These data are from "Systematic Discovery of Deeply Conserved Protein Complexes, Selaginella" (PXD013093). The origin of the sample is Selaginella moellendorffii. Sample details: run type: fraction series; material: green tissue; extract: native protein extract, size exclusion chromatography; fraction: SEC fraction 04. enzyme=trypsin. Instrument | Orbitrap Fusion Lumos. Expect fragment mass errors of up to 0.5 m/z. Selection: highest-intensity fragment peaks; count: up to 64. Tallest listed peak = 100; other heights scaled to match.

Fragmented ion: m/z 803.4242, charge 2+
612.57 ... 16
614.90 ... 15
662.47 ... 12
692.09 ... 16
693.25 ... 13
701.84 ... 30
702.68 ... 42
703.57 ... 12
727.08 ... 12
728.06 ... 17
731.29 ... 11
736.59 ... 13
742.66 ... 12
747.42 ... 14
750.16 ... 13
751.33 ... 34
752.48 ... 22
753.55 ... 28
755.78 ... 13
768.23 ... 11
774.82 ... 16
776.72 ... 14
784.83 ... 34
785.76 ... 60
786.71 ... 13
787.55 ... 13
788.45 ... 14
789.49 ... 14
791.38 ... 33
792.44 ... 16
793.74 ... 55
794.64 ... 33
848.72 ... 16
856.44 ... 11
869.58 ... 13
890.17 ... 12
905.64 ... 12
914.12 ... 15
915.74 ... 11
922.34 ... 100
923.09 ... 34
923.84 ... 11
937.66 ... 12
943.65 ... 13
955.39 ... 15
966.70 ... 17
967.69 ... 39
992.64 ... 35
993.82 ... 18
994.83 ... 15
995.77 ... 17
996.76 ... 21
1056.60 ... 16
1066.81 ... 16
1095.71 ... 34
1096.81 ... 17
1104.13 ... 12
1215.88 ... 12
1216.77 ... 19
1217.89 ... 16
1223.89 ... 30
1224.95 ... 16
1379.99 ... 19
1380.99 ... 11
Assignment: LLGVQESEDEIFVK
Match confidence: 90%
Could also be: none
PTMs: none; Formula: C72H116N16O25; Calculated monoisotopic mass: 1604.8298 Da; Precursor error: +2.5 ppm; Explained intensity: 12%; Bond coverage: 4 of 13; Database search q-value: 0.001; Order not shown by the fragments: G3-V4, S7-K14
Fragment ions: 612.57 is a6 or y10^2+ | 966.70 is y8 | 1095.71 is y9 | 1096.81 is y9 iso1 | 1223.89 is y10 | 1224.95 is y10 iso1 | 1379.99 is y12 | 1380.99 is y12 iso1